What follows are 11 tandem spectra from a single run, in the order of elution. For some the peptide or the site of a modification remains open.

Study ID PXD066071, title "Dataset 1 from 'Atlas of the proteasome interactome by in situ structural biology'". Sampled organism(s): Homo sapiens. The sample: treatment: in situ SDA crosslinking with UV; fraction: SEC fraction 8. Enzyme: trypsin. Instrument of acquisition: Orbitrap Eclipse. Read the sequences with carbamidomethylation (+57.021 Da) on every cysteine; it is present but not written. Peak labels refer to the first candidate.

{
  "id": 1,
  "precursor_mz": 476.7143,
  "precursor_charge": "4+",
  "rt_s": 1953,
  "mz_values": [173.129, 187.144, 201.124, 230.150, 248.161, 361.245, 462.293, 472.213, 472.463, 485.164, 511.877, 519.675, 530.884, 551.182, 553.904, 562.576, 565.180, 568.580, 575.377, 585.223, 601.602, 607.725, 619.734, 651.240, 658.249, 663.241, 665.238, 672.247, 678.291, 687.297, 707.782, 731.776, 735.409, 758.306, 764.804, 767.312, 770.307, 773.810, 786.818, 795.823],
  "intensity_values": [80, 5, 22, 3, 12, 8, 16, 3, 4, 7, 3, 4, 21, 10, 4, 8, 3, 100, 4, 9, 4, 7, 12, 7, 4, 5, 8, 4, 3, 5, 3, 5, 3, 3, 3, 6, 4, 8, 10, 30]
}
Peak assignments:
y2 +TK	248.161
y3 +L	361.245
y4 +T	462.293
y5 +L	575.377
y6 +C	735.409
y12^2	687.297
y13^2 +C	767.312
y13^3	511.877
y14^2 +G	795.823
y14^3	530.884
y15^3 +I	568.580
y16^3 +V	601.602
b2 +TV	201.124
b11^2	585.223
b12^2 +C	665.238
y2-H2O	230.150
y12-H2O^2	678.291
y13-H2O^2	758.306
y14-H2O^2	786.818
a2	173.129
precursor-H2O^4	472.213
precursor-NH3^4	472.463
Plausible peptides:
1) TVIGCSGFHGDCLTLTK, carrying a calcium ion in place of two protons (+37.947 Da) at an undetermined site: 90%
Measured neutral mass: 1902.828 Da

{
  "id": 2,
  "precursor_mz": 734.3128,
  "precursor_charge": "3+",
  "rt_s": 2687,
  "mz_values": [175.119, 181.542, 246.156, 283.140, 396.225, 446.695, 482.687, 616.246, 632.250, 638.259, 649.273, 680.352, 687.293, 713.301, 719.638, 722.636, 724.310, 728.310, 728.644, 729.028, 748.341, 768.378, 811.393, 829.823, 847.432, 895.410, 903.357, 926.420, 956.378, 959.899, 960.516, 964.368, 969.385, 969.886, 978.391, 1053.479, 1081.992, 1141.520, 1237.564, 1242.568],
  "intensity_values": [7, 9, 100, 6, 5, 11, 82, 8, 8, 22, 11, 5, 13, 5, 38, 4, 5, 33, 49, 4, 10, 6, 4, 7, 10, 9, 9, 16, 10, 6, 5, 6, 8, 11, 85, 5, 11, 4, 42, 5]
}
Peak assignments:
y1 +R	175.119
y2 +A	246.156
y5 +QCD	649.273
y6 +V	748.341
y7 +F	895.410
y9 +GT	1053.479
y11 +PS	1237.564
y14^2 +HMD(+37.95)	829.823
y15^2 +F	903.357
y16^2 +L	959.899
b3 +GPQ	283.140
b4 +L	396.225
b6 +FH	680.352
b7 +M	811.393
b8 +D(+37.95)	964.368
b8^2	482.687
b17^2	978.391
y5-NH3	632.250
b17-H2O^2	969.385
b17-NH3^2	969.886
precursor-H2O^3	728.310
precursor-NH3^3	728.644
Plausible peptides:
1) GPQLFHMDPSGTFVQCDAR plus a calcium ion in place of two protons (+37.947 Da), site not determined: 90%
Measured neutral mass: 2199.917 Da

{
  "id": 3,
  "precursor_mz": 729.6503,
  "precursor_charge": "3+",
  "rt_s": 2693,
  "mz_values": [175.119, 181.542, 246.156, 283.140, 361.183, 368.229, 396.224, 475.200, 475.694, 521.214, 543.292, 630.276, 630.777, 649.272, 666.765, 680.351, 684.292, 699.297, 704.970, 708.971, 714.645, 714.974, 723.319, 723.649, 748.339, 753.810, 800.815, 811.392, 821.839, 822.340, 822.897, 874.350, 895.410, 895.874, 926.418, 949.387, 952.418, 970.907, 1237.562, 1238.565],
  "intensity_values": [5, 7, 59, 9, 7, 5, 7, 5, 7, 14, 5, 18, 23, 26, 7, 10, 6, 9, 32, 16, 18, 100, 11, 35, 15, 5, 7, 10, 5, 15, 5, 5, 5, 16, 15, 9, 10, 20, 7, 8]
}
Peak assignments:
y1 +R	175.119
y2 +A	246.156
y3 +D	361.183
y4 +C	521.214
y5 +Q	649.272
y6 +V	748.339
y7 +F	895.410
y11	1237.562
b3 +GPQ	283.140
b4 +L	396.224
b5 +F	543.292
b6 +H	680.351
b7 +M	811.392
b8^2 +D(+23.96)	475.694
a4	368.229
precursor-H2O^3	723.649
y11 isotope	1238.565
Plausible peptides:
1) GPQLFHMDPSGTFVQCDAR plus an aluminium ion in place of three protons (+23.958 Da), site not determined: 90%
Measured neutral mass: 2185.929 Da

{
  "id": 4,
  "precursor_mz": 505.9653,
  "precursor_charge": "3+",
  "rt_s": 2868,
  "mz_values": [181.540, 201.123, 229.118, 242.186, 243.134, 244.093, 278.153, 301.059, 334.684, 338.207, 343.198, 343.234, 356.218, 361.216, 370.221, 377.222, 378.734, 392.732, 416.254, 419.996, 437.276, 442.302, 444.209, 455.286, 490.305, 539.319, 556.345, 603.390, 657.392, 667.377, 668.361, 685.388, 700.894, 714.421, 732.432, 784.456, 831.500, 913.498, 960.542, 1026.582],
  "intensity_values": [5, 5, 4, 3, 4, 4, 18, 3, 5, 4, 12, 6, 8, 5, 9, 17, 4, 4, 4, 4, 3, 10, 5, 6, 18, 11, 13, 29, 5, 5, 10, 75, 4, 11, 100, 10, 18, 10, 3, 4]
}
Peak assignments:
y2 +MK	278.153
y3 +V	377.222
y4 +L	490.305
y5 +L	603.390
y6 +E	732.432
y7 +V	831.500
y7^2	416.254
y8 +E	960.542
b2 +KI	242.186
b3 +T	343.234
b4 +V	442.302
b5 +N	556.345
b6 +E	685.388
b6^2	343.198
b7 +V	784.456
b7^2	392.732
b8 +E	913.498
b9 +L	1026.582
y6-H2O	714.421
b5-NH3	539.319
b6-H2O	667.377
b6-NH3	668.361
b6-NH3^2	334.684
a6	657.392
internal TV	201.123
internal EV	229.118
internal EL	243.134
internal NE	244.093
internal ELL-H2O	338.207
internal ELL	356.218
internal TVNE	444.209
internal VELL	455.286
Plausible peptides:
1) KITVNEVELLVMK: 99%
Calculated mass: 1514.8742 Da | Backbone bonds with an ion: 10 of 12 | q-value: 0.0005 | Measured neutral mass: 1514.874 Da

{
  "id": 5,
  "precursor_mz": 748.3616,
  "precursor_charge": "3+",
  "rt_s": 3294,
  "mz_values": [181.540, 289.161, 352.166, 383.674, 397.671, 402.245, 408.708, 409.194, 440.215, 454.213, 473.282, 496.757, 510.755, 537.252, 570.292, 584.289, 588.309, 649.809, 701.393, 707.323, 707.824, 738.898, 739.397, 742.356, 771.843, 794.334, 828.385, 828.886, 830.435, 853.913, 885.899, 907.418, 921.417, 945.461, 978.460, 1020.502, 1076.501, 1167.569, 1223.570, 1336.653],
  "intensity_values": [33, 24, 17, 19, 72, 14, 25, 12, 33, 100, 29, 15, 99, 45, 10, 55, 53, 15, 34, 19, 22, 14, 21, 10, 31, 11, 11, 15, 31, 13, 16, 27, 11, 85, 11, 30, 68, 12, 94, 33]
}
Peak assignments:
y3 +GGR	289.161
y4 +I	402.245
y5 +A	473.282
y6 +D	588.309
y7 +I	701.393
y8 +E	830.435
y9 +D	945.461
y10 +M	1076.501
y11 +F	1223.570
y12 +I	1336.653
y15^2 +PCI	853.913
b3 +RDH	409.194
b4 +Q	537.252
b6 +PC	794.334
b6^2	397.671
b7 +I	907.418
b7^2	454.213
b8 +I	1020.502
b8^2	510.755
b9 +F	1167.569
b9^2	584.289
b10^2 +M	649.809
b11^2 +D	707.323
b12^2 +E	771.843
b13^2 +I	828.385
b14^2 +D	885.899
b15^2 +A	921.417
precursor-H2O^3	742.356
b11^2 isotope	707.824
b13^2 isotope	828.886
Plausible peptides:
1) RDHQPCIIFMDEIDAIGGR: 99%
Calculated mass: 2242.0623 Da | Backbone bonds with an ion: 13 of 18 | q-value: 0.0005 | Measured neutral mass: 2242.063 Da

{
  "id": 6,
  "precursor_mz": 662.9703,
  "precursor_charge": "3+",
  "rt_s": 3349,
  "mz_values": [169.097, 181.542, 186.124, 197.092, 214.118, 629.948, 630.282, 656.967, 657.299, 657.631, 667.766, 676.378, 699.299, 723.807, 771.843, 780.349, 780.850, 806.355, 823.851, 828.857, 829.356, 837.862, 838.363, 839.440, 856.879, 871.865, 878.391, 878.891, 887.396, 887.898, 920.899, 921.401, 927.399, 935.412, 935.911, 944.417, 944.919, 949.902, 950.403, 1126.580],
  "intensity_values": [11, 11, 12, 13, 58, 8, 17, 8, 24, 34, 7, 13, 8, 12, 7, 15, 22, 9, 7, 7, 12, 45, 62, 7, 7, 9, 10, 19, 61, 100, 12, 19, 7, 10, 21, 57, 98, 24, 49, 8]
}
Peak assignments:
y12^2	723.807
y13^2 +I	780.349
y14^2 +D	837.862
y15^2 +V	887.396
y16^2 +N	944.417
y16^3	629.948
b2 +VN	214.118
y14-H2O^2	828.857
y14-NH3^2	829.356
y15-H2O^2	878.391
y15-NH3^2	878.891
y16-H2O^2	935.412
y16-NH3^2	935.911
b2-NH3	197.092
a2	186.124
precursor-H2O^3	656.967
precursor-NH3^3	657.299
y16^3 isotope	630.282
precursor-NH3^3 isotope	657.631
y13^2 isotope	780.850
y14^2 isotope	838.363
y15^2 isotope	887.898
y16^2 isotope	944.919
Plausible peptides:
1) VNVDIINFGEEEVNTEK + a calcium ion in place of two protons (+37.947 Da) (site open): 40%
Measured neutral mass: 1985.889 Da

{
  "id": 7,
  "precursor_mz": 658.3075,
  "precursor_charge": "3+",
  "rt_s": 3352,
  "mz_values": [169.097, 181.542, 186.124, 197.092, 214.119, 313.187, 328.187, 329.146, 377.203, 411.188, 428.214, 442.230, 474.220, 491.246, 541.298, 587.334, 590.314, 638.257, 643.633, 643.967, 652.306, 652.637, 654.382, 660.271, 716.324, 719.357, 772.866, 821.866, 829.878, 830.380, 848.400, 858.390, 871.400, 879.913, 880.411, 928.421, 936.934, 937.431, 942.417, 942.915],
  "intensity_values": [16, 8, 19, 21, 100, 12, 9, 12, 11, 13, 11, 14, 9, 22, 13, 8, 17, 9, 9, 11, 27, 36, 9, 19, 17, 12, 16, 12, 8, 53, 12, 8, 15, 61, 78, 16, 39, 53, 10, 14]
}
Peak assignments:
y3 +TEK	377.203
y4 +N	491.246
y5 +V	590.314
y6 +E	719.357
y7 +E	848.400
y11^2	660.271
y15^2	880.411
y16^2 +N	937.431
b2 +VN	214.119
b3 +V	313.187
b4 +D	428.214
b5 +I	541.298
b6 +I	654.382
y4-NH3	474.220
y14-H2O^2	821.866
y15-H2O^2	871.400
y16-H2O^2	928.421
b2-NH3	197.092
b4-NH3	411.188
a2	186.124
precursor-H2O^3	652.306
precursor-NH3^3	652.637
internal VDI	328.187
internal NVD	329.146
internal NVDI	442.230
Plausible peptides:
1) VNVDIINFGEEEVNTEK, carrying an aluminium ion in place of three protons (+23.958 Da) at an undetermined site: 90%
Measured neutral mass: 1971.901 Da

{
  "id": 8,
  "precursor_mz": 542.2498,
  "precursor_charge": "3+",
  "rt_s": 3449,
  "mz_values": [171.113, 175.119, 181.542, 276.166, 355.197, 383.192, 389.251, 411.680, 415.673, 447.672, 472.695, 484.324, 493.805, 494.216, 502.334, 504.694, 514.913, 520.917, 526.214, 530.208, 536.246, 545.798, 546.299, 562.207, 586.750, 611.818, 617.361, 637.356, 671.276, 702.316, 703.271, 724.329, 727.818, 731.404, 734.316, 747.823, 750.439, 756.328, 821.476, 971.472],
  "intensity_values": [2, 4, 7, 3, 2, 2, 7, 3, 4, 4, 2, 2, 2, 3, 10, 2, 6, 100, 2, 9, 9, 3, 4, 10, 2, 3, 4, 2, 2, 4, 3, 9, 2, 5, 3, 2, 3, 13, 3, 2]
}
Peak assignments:
y1 +R	175.119
y2 +T	276.166
y3 +I	389.251
y4 +L	502.334
y5 +D	617.361
y6 +N	731.404
y10^2	671.276
y11^2 +L	727.818
y12^2 +G	756.328
b2 +IG	171.113
y4-H2O	484.324
y12-CH4SO^2	724.329
y12-NH3^2	747.823
precursor-CH4SO^3	520.917
precursor-H2O^3	536.246
Plausible peptides:
1) IGLFYM(+15.99)DNDLITR, carrying a calcium ion in place of two protons (+37.947 Da) at an undetermined site: 90%
Measured neutral mass: 1623.728 Da

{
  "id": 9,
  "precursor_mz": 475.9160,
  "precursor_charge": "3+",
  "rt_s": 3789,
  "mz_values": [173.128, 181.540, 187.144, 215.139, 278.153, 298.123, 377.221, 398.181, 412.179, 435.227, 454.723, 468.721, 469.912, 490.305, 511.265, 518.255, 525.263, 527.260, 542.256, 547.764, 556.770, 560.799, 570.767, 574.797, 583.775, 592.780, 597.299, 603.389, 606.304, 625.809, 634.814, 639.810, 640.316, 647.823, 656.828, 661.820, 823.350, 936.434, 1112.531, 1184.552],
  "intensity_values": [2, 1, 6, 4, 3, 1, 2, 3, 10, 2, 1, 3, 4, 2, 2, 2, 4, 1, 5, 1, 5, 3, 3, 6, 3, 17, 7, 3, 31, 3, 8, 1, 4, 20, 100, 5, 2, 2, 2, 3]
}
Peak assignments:
y2 +MK	278.153
y3 +V	377.221
y4 +L	490.305
y5 +L	603.389
y7^2 +VE(+37.95)	435.227
y9 +NE	1112.531
y9^2	556.770
y10^2 +V	606.304
y11^2 +T	656.828
b2 +IT	215.139
b7	823.350
b8 +L	936.434
y9-H2O^2	547.764
y10-H2O^2	597.299
y11-H2O^2	647.823
a2	187.144
precursor-H2O^3	469.912
Plausible peptides:
1) ITVNEVELLVMK + a calcium ion in place of two protons (+37.947 Da) (site open): 90%
Measured neutral mass: 1424.726 Da

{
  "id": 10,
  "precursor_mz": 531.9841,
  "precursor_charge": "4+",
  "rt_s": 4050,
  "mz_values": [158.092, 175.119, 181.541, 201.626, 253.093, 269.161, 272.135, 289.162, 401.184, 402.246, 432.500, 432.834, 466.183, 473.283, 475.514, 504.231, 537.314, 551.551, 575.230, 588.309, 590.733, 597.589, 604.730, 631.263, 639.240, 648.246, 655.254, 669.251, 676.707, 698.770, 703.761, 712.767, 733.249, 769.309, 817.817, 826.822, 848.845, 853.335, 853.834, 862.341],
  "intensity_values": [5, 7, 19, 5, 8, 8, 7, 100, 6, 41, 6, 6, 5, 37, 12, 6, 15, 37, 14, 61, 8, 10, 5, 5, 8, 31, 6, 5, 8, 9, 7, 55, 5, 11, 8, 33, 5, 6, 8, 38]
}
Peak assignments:
y1 +R	175.119
y3 +GG	289.162
y4 +I	402.246
y4^2	201.626
y5 +A	473.283
y6 +D	588.309
y11^2	631.263
b2 +DH	253.093
b10^2	648.246
b11^2 +E	712.767
b12^2 +I	769.309
b13^2 +D	826.822
b14^2 +A	862.341
y1-NH3	158.092
y3-NH3	272.135
b10-H2O^2	639.240
b11-H2O^2	703.761
b13-H2O^2	817.817
b14-H2O^2	853.335
b14-NH3^2	853.834
Plausible peptides:
1) DHQPCIIFMDEIDAIGGR with a calcium ion in place of two protons (+37.947 Da); the site is not settled: 90%
Measured neutral mass: 2123.907 Da

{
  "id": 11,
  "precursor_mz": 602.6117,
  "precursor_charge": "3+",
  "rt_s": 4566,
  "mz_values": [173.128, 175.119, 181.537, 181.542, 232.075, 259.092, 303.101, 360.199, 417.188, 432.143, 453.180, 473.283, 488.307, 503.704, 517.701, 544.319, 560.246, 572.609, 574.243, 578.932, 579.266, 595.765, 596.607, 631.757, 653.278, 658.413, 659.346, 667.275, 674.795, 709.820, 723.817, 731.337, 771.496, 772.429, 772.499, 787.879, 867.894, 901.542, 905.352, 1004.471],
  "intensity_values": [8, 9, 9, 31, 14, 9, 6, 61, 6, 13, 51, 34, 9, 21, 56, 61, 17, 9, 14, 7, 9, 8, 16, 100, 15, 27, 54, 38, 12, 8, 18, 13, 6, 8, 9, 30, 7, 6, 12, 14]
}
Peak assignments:
y1 +R	175.119
y4 +GGA	360.199
y5 +I	473.283
y6 +A	544.319
y7 +D	659.346
y8 +I	772.429
y12^2	674.795
y13^2 +I	731.337
y14^2 +L	787.879
y15^2 +C	867.894
y15^3	578.932
b2 +AC	232.075
b7	905.352
precursor-H2O^3	596.607
y15^3 isotope	579.266
Plausible peptides:
1) ACLIFFDEIDAIGGAR plus a calcium ion in place of two protons (+37.947 Da), site not determined: 90%
Measured neutral mass: 1804.813 Da